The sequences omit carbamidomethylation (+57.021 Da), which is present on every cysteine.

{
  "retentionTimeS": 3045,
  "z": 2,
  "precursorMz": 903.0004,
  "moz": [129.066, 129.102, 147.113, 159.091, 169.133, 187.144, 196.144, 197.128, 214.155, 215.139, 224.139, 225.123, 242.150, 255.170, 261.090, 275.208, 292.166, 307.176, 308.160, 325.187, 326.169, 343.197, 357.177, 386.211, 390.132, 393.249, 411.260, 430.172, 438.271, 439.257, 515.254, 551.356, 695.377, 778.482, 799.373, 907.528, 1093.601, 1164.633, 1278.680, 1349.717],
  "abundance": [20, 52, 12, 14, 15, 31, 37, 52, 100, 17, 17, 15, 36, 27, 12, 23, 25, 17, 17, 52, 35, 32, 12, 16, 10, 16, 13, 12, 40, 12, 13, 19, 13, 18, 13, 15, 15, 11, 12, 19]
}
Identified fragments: [(147.113, "y1 +K"), (275.208, "y2 +K"), (438.271, "y3 +Y"), (551.356, "y4 +L"), (778.482, "y6 +NL"), (907.528, "y7 +E"), (1093.601, "y8 +W"), (1164.633, "y9 +A"), (1278.680, "y10 +N"), (1349.717, "y11 +A"), (242.150, "b2 +QI"), (343.197, "b3 +T"), (129.102, "y1-H2O"), (224.139, "b2-H2O"), (225.123, "b2-NH3"), (325.187, "b3-H2O"), (326.169, "b3-NH3"), (439.257, "b4-NH3"), (695.377, "b7-NH3"), (214.155, "a2"), (187.144, "int. IT-CO"), (197.128, "int. IT-H2O"), (215.139, "int. IT"), (292.166, "int. YK"), (357.177, "int. ENL"), (430.172, "int. WEN"), (159.091, "Imm-W")]
ID: QITIANAWENLLYKK, secure, 99%
Modifications: none; Elemental formula: C84H133N21O23; Calculated mass: 1803.9883 Da; Error: -1.1 ppm; Cleavages seen: 12 of 14; Observed mass: 1803.986 Da

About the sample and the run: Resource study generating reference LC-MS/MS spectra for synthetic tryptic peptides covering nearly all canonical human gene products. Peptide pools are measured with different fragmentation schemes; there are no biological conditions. Conditions of this sample: run type: standard. Fragmentation was carried out by HCD. These are synthetic peptides, not a digest.